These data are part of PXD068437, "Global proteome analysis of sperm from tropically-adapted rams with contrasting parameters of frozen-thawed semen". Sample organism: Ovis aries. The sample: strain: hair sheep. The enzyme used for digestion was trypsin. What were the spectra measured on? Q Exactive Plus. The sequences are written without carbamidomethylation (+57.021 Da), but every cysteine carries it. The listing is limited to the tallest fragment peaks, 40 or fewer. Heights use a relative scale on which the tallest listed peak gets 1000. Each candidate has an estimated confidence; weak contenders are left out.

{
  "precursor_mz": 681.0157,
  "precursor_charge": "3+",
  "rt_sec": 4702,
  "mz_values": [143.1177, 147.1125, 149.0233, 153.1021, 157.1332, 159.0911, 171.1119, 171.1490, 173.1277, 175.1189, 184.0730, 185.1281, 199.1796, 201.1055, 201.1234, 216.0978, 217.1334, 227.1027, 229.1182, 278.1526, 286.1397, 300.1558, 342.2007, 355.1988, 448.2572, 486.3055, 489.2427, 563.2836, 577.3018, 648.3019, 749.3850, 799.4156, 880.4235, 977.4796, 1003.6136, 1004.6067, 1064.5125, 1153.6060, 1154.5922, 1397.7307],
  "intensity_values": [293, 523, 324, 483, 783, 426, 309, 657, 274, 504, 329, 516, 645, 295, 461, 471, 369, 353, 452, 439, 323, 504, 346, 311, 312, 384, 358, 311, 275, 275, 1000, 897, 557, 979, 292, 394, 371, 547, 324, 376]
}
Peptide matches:
#1 VVSQYSSLLSPMSVDAVMK | 99%
Mods: none
Chemical formula: C89H149N21O29S2
Mass error: -0.9 ppm
Explained intensity: 34%
Neutral mass: 2040.025 Da
Stretches of unproven order: V1-Y5, S6-L9, S13-V14, A16-V17
Ion assignments:
m/z 147.1125: y1
m/z 171.1490: a2
m/z 278.1526: y2
m/z 286.1397: int VDA
m/z 448.2572: y4
m/z 489.2427: y9(2+)
m/z 563.2836: y5
m/z 577.3018: b5
m/z 749.3850: y7
m/z 880.4235: y8
m/z 977.4796: y9
m/z 1064.5125: y10